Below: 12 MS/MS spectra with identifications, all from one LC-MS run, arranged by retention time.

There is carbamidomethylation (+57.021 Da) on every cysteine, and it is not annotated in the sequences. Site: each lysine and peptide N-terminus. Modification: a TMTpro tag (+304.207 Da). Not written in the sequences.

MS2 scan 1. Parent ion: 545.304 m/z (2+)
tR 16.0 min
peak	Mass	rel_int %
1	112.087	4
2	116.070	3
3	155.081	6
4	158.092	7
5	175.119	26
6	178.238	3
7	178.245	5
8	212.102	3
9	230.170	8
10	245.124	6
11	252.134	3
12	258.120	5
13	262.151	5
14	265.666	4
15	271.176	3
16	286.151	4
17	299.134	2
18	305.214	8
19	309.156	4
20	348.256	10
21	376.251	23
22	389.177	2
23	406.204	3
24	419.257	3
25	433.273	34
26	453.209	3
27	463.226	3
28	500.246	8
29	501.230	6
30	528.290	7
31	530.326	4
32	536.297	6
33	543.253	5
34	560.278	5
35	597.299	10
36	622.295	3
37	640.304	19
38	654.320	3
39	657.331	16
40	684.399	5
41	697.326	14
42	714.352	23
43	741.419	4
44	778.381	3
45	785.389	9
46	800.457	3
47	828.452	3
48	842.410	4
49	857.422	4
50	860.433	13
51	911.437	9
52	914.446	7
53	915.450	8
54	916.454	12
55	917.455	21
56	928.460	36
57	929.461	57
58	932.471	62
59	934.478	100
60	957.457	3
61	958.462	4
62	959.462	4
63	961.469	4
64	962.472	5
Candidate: AGPPGGSSR (confidence 99%)
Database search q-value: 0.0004
Observed mass: 1088.593 Da
Identified fragments: imm(R-NH3) (112.09), y1-NH3 (158.09), y1 (175.12), internal-PGG (212.10), y2-NH3 (245.12), internal-GPP (252.13), y2 (262.15), internal-PGGS (299.13), cleaved tag (305.21), internal-GPPG (309.16), a1 (348.26), b1 (376.25), y4-NH3 (389.18), y4 (406.20), b2 (433.27), y5 (463.23), b3 (530.33), precursor-H2O²⁺ (536.30), y6-NH3 (543.25), y6 (560.28), y7-NH3 (640.30), y7 (657.33), b5 (684.40), y8-NH3 (697.33), y8 (714.35), b6 (741.42), a7 (800.46), b7 (828.45)

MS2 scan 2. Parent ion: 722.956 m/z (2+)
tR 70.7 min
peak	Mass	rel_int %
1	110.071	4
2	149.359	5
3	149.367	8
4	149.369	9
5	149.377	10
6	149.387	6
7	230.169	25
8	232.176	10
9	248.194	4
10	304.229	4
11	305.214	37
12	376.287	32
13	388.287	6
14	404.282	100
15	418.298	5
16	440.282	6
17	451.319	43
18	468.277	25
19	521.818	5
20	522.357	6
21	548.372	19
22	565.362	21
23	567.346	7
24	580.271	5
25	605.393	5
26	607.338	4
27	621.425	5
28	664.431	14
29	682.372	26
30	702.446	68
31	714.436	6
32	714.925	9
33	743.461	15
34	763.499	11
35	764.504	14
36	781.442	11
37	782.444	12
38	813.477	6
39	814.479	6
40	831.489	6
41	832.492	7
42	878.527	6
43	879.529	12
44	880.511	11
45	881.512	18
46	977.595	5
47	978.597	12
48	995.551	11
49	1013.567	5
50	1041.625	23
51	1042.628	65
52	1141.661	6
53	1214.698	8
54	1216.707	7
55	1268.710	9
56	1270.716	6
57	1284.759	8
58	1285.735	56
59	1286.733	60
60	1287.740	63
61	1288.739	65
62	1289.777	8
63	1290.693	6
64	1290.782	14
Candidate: VPLEPGPK (confidence 99%)
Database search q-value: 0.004
Observed mass: 1443.897 Da
Identified fragments: cleaved tag (305.21), a1 (376.29), b1 (404.28), y1 (451.32), y2 (548.37), y3 (605.39), y4 (702.45), precursor-NH3²⁺ (714.44), b4 (743.46), y5-H2O (813.48), y5 (831.49), b6-H2O (879.53), y7 (1041.63)

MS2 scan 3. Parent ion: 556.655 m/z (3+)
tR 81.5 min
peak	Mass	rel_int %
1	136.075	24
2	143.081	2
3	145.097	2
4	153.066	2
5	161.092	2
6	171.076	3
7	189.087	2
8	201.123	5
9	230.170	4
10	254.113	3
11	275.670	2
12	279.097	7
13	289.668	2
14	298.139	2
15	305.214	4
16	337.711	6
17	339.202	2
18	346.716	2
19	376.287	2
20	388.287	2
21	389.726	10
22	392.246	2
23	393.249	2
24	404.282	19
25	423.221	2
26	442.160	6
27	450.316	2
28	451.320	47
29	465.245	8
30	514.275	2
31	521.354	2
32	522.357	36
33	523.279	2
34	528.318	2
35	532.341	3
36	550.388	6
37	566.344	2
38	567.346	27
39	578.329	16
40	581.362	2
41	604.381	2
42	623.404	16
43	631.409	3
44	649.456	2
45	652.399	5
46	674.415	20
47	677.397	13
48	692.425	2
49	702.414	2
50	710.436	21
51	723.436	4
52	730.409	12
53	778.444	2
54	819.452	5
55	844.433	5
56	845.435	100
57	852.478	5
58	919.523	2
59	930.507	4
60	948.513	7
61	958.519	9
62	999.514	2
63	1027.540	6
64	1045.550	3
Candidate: VYYDISTAK (confidence 99%)
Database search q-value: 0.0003
Observed mass: 1666.943 Da
Identified fragments: imm(Y) (136.08), internal-ST-CO (161.09), internal-ST-H2O (171.08), internal-ST (189.09), internal-IS (201.12), internal-YD (279.10), cleaved tag (305.21), y4-H2O²⁺ (346.72), a1 (376.29), b1 (404.28), internal-YYD (442.16), y1 (451.32), y2 (522.36), b2 (567.35), y3 (623.40), y4-H2O (692.43), a3 (702.41), y4 (710.44), b3 (730.41), b4 (845.44), b5 (958.52), b6-H2O (1027.54), b6 (1045.55)

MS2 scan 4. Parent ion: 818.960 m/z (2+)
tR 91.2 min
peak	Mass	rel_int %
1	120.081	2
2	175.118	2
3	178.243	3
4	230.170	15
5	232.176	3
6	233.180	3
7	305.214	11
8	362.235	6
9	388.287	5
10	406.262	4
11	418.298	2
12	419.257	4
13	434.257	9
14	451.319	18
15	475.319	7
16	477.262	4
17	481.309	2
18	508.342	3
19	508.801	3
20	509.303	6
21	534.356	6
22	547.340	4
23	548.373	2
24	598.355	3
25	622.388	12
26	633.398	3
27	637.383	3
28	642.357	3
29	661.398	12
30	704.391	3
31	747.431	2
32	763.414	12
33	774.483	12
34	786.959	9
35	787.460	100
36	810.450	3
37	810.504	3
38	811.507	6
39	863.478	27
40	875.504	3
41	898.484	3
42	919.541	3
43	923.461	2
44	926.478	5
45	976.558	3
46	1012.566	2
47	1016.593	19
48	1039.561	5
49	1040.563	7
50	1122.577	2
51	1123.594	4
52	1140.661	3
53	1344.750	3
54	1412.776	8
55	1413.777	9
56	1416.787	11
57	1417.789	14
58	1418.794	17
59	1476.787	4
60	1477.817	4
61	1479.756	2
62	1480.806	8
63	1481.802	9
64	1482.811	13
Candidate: ELTDYLM(+15.99)K (confidence 90%)
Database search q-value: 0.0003
Observed mass: 1635.905 Da
Identified fragments: cleaved tag (305.21), a1 (406.26), b1 (434.26), y1 (451.32), y2-CH4SO (534.36), b2 (547.34), y2 (598.36), b4 (763.41), precursor-CH4SO²⁺ (786.96), precursor-NH3²⁺ (810.45), y4-CH4SO (810.50), a5 (898.48), b5 (926.48), b6 (1039.56)

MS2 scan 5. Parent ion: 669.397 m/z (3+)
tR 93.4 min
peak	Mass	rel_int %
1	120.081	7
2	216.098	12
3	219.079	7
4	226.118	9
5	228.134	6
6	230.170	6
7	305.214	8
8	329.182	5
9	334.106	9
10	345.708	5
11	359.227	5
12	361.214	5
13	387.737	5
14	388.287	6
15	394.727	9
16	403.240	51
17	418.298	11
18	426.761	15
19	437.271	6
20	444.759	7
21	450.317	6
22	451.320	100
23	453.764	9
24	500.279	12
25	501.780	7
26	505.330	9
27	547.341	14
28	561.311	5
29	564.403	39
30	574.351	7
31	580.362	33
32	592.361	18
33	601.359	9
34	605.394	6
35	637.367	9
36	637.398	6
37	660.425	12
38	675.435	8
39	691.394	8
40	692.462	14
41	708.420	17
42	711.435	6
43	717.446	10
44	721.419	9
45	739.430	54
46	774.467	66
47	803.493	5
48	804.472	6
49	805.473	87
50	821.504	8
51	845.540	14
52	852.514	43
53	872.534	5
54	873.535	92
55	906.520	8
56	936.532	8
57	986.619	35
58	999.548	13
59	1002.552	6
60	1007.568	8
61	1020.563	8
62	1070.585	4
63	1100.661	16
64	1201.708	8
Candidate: LELGGVINTPQEK (confidence 99%)
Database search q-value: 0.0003
Observed mass: 2005.169 Da
Identified fragments: internal-NT (216.10), internal-PQ (226.12), internal-IN (228.13), cleaved tag (305.21), internal-INT (329.18), y3-H2O²⁺ (345.71), y4-NH3²⁺ (394.73), y4²⁺ (403.24), b1 (418.30), y5-H2O²⁺ (444.76), y1 (451.32), y5²⁺ (453.76), y6-H2O²⁺ (501.78), b2 (547.34), y2 (580.36), b3 (660.43), y3-NH3 (691.39), y3 (708.42), b4 (717.45), y11-H2O²⁺ (721.42), b5 (774.47), y4 (805.47), a6 (845.54), b6 (873.54), y5 (906.52), b7 (986.62), y6-H2O (1002.55), y6 (1020.56), b8 (1100.66), b9 (1201.71)

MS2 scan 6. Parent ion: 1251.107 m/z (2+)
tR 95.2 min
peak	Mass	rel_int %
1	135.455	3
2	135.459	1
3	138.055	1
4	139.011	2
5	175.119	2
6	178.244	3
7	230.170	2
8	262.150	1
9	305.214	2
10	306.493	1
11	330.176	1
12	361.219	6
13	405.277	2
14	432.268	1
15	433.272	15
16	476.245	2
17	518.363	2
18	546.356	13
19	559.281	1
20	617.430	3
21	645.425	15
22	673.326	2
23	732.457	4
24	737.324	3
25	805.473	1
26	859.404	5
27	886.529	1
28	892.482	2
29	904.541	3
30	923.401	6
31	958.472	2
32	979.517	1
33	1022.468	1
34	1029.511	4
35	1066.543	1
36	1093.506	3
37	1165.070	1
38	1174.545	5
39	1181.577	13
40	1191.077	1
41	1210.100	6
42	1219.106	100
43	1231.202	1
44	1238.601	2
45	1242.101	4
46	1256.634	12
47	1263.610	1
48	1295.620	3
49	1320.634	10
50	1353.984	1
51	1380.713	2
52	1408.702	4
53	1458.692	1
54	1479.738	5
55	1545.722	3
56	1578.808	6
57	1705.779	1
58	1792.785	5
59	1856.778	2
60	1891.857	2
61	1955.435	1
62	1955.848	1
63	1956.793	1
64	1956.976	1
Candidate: QLVSCSSDGGIAVWNM(+15.99)DVSR (confidence 99%)
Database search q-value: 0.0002
Observed mass: 2500.199 Da
Identified fragments: y1 (175.12), y2 (262.15), cleaved tag (305.21), y3 (361.22), a1 (405.28), b1 (433.27), y4 (476.25), a2 (518.36), b2 (546.36), y5-CH4SO (559.28), a3 (617.43), b3 (645.43), y6-CH4SO (673.33), b4 (732.46), y6 (737.32), y7-CH4SO (859.40), b5 (892.48), y7 (923.40), y8-CH4SO (958.47), b6 (979.52), y8 (1022.47), y9-CH4SO (1029.51), b7 (1066.54), y9 (1093.51), b8 (1181.58), precursor-CH4SO²⁺ (1219.11), b9 (1238.60), precursor-H2O²⁺ (1242.10), y12-CH4SO (1256.63), y11 (1263.61), b10 (1295.62), y12 (1320.63), a11 (1380.71), b11 (1408.70), y14-CH4SO (1458.69), b12 (1479.74), y15-CH4SO (1545.72), b13 (1578.81), y17-CH4SO (1792.79), y17 (1856.78), y18-CH4SO (1891.86), y18 (1955.85)

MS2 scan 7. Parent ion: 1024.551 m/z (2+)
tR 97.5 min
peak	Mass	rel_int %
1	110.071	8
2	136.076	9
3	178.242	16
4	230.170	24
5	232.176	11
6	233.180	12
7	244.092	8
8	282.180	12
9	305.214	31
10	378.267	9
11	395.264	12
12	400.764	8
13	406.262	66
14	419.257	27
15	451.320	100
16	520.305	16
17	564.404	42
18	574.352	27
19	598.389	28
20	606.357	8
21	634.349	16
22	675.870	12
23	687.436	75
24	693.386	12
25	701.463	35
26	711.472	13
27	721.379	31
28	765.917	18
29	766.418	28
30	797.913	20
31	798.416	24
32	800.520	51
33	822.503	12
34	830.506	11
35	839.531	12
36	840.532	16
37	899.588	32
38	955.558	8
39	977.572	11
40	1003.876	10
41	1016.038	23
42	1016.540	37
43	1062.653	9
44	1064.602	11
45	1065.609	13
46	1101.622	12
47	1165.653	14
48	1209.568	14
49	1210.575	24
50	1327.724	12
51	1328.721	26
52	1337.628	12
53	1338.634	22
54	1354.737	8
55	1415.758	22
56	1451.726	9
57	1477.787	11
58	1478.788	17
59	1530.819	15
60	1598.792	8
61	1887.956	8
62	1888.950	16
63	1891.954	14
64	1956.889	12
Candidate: NTNSPEFDQLFK (confidence 99%)
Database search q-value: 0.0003
Observed mass: 2047.087 Da
Identified fragments: cleaved tag (305.21), b1 (419.26), y1 (451.32), b2 (520.31), y2 (598.39), a3 (606.36), b3 (634.35), a4 (693.39), y3 (711.47), b4 (721.38), y4-NH3 (822.50), y4 (839.53), precursor-NH3²⁺ (1016.04), precursor-NH3²⁺ M+1 (1016.54), y6 (1101.62), b8 (1209.57), y8 (1327.72), b9 (1337.63)
Probable co-eluting peptide: TPALIVYGDQDPM(+15.99)GQTSFEHLK, charge 3, m/z 1024.54; its peaks: y2 (564.40), b3 (574.35), b4 (687.44), y3 (701.46), b5 (800.52), y4 (830.51), b6 (899.59), y5 (977.57), b7 (1062.65), y6 (1064.60), y7 (1165.65), b11 (1477.79)

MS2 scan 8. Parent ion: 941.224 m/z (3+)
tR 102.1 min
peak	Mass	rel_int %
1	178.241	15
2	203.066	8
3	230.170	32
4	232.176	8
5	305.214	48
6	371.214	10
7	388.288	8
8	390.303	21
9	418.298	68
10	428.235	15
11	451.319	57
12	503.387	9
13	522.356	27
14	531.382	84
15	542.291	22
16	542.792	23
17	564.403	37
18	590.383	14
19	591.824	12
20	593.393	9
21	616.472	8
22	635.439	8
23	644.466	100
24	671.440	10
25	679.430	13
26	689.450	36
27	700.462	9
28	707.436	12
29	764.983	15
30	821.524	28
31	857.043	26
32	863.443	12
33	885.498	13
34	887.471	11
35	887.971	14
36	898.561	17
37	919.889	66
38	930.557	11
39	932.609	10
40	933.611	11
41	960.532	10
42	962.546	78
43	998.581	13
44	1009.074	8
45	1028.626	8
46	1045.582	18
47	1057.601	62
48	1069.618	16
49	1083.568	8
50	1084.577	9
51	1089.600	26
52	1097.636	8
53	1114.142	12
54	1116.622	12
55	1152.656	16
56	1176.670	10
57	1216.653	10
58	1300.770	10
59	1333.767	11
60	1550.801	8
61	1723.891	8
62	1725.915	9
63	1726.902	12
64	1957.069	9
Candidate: IILPPEKELAM(+15.99)PGEDLK (confidence 99%)
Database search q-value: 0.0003
Observed mass: 2820.650 Da
Identified fragments: cleaved tag (305.21), a1 (390.30), b1 (418.30), y1 (451.32), a2 (503.39), b2 (531.38), y2 (564.40), a3 (616.47), b3 (644.47), y3 (679.43), b7²⁺ (700.46), b8²⁺ (764.98), b9²⁺ (821.52), b10²⁺ (857.04), internal-PPEKE (885.50), precursor-CH4SO³⁺ (919.89), b11²⁺ (930.56), y6 (962.55), internal-PPEKEL (998.58), y7-CH4SO (1045.58), y14-CH4SO²⁺ (1057.60), y14²⁺ (1089.60), y8-CH4SO (1116.62)

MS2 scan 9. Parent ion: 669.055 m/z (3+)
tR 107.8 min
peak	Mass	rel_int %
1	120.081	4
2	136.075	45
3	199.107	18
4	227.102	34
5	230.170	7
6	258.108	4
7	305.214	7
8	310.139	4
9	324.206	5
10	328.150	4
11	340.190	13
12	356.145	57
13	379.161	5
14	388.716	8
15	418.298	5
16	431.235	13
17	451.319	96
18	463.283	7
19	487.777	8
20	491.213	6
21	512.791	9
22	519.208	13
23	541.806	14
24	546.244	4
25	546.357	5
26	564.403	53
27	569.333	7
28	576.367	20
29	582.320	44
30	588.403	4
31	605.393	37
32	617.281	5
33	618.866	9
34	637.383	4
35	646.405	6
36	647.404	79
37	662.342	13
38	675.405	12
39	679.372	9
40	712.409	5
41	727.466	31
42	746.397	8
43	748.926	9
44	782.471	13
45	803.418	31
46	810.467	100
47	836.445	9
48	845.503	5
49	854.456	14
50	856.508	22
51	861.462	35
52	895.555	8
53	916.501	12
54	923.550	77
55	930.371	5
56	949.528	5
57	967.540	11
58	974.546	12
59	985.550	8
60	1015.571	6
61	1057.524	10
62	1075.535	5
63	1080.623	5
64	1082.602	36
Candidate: GTLAYLPEEYIK (confidence 99%)
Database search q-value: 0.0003
Observed mass: 2004.143 Da
Identified fragments: imm(Y) (136.08), internal-PE-CO (199.11), internal-PE (227.10), cleaved tag (305.21), internal-PEE (356.15), y1 (451.32), b2 (463.28), internal-PEEY (519.21), y6²⁺ (541.81), y2 (564.40), b3 (576.37), b4 (647.40), y3 (727.47), a5 (782.47), b5 (810.47), y4 (856.51), a6 (895.56), b6 (923.55), y5-H2O (967.54), y5 (985.55), y6 (1082.60)

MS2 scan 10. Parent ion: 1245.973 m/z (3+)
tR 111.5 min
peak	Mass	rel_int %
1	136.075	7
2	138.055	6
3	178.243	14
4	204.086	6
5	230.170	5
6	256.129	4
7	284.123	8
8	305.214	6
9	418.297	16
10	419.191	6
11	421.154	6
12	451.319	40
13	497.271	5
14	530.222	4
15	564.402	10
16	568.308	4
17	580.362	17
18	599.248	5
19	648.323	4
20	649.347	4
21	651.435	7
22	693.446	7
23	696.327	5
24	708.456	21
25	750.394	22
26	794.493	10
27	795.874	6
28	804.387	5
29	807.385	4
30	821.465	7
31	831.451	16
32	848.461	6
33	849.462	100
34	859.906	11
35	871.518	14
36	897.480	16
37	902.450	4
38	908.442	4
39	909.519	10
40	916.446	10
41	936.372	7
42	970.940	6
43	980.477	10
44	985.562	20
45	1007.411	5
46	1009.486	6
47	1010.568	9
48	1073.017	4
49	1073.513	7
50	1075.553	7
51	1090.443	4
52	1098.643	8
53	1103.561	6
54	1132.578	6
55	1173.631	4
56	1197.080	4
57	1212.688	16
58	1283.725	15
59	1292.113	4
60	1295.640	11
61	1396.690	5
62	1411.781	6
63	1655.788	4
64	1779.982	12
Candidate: SAGETVPEGYTCVEATPSALQANLNYGSLK (confidence 99%)
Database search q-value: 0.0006
Observed mass: 3734.897 Da
Identified fragments: imm(Y) (136.08), internal-PSA (256.13), internal-PEG (284.12), cleaved tag (305.21), y1 (451.32), internal-PSALQ (497.27), y2 (564.40), internal-PSALQA (568.31), b4 (649.35), y3 (651.44), y4 (708.46), b5 (750.39), a6 (821.47), b6-H2O (831.45), b6 (849.46), y5 (871.52), y6 (985.56), b8 (1075.55), y7 (1098.64), b9 (1132.58), y8 (1212.69), y9 (1283.73), b10 (1295.64), b11 (1396.69), y10 (1411.78), b13 (1655.79), y14 (1779.98)

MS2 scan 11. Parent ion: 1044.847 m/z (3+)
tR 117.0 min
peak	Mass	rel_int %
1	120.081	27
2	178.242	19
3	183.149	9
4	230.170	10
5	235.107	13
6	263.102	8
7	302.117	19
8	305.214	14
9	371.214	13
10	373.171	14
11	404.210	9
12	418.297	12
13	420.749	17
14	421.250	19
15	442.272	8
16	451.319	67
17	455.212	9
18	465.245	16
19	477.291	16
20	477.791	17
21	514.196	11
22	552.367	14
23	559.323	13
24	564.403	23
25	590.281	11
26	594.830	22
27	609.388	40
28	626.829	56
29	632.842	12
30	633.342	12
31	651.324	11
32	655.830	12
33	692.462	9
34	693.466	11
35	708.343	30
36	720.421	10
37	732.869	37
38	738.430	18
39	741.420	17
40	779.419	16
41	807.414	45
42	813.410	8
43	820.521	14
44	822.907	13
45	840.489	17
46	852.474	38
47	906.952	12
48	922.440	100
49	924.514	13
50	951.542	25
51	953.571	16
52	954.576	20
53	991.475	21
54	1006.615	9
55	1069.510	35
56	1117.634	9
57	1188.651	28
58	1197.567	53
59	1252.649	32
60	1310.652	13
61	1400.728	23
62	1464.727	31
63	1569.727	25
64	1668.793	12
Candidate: CWGVDFQLGSDVPDPGM(+15.99)VNEGTK (confidence 99%)
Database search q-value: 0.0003
Observed mass: 3131.519 Da
Identified fragments: imm(F) (120.08), internal-DF-CO (235.11), internal-DF (263.10), internal-PGM(+15.99) (302.12), cleaved tag (305.21), internal-LGSD (373.17), y1 (451.32), b1 (465.25), internal-PDPGM(+15.99) (514.20), y2 (552.37), y9-CH4SO²⁺ (594.83), y3 (609.39), y9²⁺ (626.83), b2 (651.32), b3 (708.34), y4-H2O (720.42), y11²⁺ (732.87), y4 (738.43), a4 (779.42), b4 (807.41), y5 (852.47), b5 (922.44), y6 (951.54), b6 (1069.51), y9-CH4SO (1188.65), b7 (1197.57), y9 (1252.65), b8 (1310.65), y11-CH4SO (1400.73), y11 (1464.73), b11 (1569.73), b12 (1668.79)

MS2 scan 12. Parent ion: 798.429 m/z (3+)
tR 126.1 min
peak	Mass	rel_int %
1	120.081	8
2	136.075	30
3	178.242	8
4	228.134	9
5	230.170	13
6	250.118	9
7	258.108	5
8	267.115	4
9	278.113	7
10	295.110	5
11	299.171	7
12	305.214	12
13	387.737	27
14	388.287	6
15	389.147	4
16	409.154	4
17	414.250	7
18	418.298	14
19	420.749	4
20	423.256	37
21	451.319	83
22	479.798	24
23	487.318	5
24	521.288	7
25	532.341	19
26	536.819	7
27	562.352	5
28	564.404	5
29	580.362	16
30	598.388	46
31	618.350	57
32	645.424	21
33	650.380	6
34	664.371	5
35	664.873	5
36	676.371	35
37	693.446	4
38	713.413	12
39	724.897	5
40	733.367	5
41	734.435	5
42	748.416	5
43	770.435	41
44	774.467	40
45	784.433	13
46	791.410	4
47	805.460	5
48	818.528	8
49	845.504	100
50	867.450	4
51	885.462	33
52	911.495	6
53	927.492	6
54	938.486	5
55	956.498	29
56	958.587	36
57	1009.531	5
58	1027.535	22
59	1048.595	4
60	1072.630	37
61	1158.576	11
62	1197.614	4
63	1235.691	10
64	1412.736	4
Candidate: LNLEAINYMAADGDFK (confidence 99%)
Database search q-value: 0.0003
Observed mass: 2392.265 Da
Identified fragments: imm(F) (120.08), imm(Y) (136.08), internal-NL (228.13), internal-NY-CO (250.12), internal-AAD (258.11), internal-YM-CO (267.12), internal-NY (278.11), internal-YM (295.11), internal-AIN (299.17), cleaved tag (305.21), internal-MAAD (389.15), internal-NYM (409.15), b1 (418.30), y1 (451.32), b2 (532.34), y2 (598.39), b3 (645.42), y3 (713.41), y4 (770.44), b4 (774.47), b5 (845.50), y5-H2O (867.45), y5 (885.46), y6-H2O (938.49), y6 (956.50), b6 (958.59), y7-H2O (1009.53), y7 (1027.54), b7 (1072.63), y8 (1158.58), b8 (1235.69)

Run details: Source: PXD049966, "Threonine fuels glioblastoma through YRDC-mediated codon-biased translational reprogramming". Species sampled: Homo sapiens. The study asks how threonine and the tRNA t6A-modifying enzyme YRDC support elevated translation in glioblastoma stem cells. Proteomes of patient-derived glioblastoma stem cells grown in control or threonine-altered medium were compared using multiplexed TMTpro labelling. The sample: strain: GSC456; material: glioblastoma stem cells; health: glioblastoma; fraction: 04. Protease used: trypsin. Fragmentation by HCD; spectra measured on Orbitrap Fusion Lumos.